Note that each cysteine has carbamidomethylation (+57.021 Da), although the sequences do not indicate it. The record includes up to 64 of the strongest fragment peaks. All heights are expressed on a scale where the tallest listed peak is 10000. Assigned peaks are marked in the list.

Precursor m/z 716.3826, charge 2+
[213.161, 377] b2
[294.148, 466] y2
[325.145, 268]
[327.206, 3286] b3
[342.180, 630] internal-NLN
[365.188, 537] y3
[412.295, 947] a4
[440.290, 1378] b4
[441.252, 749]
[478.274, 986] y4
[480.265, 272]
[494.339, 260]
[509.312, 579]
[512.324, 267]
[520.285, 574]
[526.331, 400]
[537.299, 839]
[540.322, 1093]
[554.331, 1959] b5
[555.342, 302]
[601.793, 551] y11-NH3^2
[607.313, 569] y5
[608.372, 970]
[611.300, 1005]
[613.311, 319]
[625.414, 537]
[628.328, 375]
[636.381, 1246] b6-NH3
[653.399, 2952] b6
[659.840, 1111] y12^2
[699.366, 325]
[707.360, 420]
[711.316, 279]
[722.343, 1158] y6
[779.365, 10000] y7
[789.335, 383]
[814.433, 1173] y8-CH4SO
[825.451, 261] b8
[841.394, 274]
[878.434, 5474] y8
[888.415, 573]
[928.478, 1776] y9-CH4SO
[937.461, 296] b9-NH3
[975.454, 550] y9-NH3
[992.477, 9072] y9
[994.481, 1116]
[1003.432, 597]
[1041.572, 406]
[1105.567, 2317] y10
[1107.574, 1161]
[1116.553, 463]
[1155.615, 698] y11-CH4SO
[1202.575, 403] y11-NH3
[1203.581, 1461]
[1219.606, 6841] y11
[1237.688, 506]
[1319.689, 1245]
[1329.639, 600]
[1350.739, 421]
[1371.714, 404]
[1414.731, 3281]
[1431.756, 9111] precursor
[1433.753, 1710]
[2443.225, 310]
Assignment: IVNLNVGDELAM[+15.9949]K (high, 99%)
Precursor error: +4.7 ppm
Cleavages seen: 11 of 12
Precursor neutral mass: 1430.751 Da
Peptide ends: one end was not made by the enzyme
Residues whose order the peaks leave open: M12-K13

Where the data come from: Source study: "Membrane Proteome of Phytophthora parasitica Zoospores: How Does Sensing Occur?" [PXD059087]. The sample was prepared from Phytophthora nicotianae. Conditions of this sample: material: zoospore flagella membrane fraction; time: zoospore stage; medium: V8 liquid medium, then 2% water agar for 7 days, zoospores released in water; extract: membrane-enriched (Mem-PER), SDS-PAGE gel band in-gel tryptic digest. For digestion, trypsin was used. Data acquired on timsTOF Pro.